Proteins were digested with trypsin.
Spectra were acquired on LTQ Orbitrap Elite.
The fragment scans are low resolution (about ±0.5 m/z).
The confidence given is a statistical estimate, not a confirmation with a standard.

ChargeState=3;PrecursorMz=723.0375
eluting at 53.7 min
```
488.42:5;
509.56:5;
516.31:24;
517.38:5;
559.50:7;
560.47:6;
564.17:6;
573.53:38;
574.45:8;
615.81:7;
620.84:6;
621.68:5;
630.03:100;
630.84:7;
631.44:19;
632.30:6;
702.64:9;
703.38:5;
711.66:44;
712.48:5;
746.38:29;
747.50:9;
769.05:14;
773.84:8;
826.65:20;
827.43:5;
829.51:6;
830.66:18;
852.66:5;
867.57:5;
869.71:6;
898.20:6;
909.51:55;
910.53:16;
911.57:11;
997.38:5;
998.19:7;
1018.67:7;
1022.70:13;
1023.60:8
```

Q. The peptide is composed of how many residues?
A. 18 residues.

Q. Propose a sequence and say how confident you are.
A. KLHGALSYFQLYDDPLMR
Probability: 99%

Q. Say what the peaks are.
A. y4 516.31, y5 631.44, y6 746.38, y7 909.51, y8 1022.70, b9^2 509.56, b10^2 573.53, b11^2 630.03, b12^2 711.66, b13^2 769.05, b14^2 826.65, b12-H2O^2 702.64, y4 M+1 517.38, y5 M+1 632.30, y6 M+1 747.50, y7 M+1 910.53, y8 M+1 1023.60

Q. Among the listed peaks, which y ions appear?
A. y4, y5, y6, y7 and y8.

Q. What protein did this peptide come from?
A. Uncharacterized protein (Tb06.4M18.320, Q584U9), residues 78 to 95.